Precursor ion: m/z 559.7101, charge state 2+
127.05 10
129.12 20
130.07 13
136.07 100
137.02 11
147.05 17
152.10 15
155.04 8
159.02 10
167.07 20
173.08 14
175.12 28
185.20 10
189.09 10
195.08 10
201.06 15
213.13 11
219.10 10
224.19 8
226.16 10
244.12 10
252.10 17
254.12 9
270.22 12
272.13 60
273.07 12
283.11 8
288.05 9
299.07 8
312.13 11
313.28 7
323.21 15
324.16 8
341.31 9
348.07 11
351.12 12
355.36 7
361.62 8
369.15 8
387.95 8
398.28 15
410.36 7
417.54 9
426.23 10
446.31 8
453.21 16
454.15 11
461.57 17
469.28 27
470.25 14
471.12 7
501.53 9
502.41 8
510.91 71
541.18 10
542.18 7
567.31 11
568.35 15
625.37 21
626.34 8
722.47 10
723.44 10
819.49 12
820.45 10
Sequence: MS[Phospho]PGVAGS[Phospho]PR, 0.99
Modifications: phosphorylation on S2 and phosphorylation on S8; Precursor error: +2.5 ppm; Backbone bonds with an ion: 6 of 9; Protein match: Nuclear receptor coactivator 2 (Ncoa2, Q61026); Species: Mus musculus; Neutral mass: 1117.406 Da; Order not fixed by the main ion series: M1-S2, A6-S8
Fragment annotation: 510.91 -> precursor-H3PO4 2+, 272.13 -> y2, 175.12 -> y1, 469.28 -> y5-H3PO4, 625.37 -> y7-H3PO4, 453.21 -> b4, 398.28 -> y4-H3PO4, 201.06 -> b2-H3PO4, 568.35 -> y6-H3PO4, 567.31 -> y5, 723.44 -> y7, 722.47 -> y8-H3PO4, 341.31 -> y3-H3PO4, 254.12 -> y2-H2O, 626.34 -> y7-H3PO4 isotope, 299.07 -> b2, 355.36 -> b4-H3PO4

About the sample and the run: The sample was sourced from Mus musculus. Source instrument: Orbitrap Fusion Lumos. Expect fragment mass errors of up to 0.5 m/z.